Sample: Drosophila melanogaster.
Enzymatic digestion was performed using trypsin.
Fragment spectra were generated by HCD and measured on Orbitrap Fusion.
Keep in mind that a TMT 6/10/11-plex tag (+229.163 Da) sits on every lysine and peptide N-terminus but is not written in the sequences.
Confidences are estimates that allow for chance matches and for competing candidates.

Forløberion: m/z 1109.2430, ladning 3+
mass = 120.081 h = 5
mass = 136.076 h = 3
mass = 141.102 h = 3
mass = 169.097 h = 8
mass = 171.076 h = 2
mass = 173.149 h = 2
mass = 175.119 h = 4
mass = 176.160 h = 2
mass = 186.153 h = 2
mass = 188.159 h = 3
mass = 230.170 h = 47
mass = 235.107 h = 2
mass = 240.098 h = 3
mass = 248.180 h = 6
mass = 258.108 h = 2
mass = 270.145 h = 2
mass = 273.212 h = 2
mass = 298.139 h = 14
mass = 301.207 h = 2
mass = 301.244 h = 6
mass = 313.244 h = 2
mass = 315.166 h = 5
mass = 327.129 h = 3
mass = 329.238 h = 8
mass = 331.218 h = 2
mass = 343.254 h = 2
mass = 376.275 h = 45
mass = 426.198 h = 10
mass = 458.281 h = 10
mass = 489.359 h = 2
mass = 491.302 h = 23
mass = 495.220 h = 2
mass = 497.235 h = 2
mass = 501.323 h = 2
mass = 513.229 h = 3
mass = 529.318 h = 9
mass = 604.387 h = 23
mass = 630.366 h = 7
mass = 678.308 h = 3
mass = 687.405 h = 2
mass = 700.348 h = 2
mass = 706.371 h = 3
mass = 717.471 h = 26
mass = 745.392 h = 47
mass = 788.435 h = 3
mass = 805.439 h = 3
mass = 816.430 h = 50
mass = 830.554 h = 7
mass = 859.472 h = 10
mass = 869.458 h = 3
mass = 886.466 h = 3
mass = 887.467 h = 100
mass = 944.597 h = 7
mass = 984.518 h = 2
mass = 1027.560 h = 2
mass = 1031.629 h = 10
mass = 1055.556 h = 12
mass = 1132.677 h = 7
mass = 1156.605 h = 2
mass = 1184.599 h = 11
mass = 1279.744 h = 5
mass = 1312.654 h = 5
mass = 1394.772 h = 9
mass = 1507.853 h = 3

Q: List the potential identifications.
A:
* VEATDAAPAEQSSSGSTIDFTSNILLDK: 99%

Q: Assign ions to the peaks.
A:
* 376.275 = y1
* 491.302 = y2
* 604.387 = y3
* 717.471 = y4
* 830.554 = y5
* 944.597 = y6
* 1031.629 = y7
* 1132.677 = y8
* 1279.744 = y9
* 1394.772 = y10
* 1507.853 = y11
* 329.238 = b1
* 458.281 = b2
* 529.318 = b3
* 630.366 = b4
* 745.392 = b5
* 816.430 = b6
* 887.467 = b7
* 984.518 = b8
* 1055.556 = b9
* 1184.599 = b10
* 1312.654 = b11
* 869.458 = b7-H2O
* 301.244 = a1
* 501.323 = a3
* 788.435 = a6
* 859.472 = a7
* 1027.560 = a9
* 1156.605 = a10
* 141.102 = int(AP-CO)
* 169.097 = int(AP)
* 240.098 = int(EQ-H2O)
* 258.108 = int(EQ)
* 298.139 = int(PAE)
* 315.166 = int(SNI)
* 426.198 = int(PAEQ)
* 513.229 = int(PAEQS)
* 120.081 = immonium F
* 230.170 = intact tag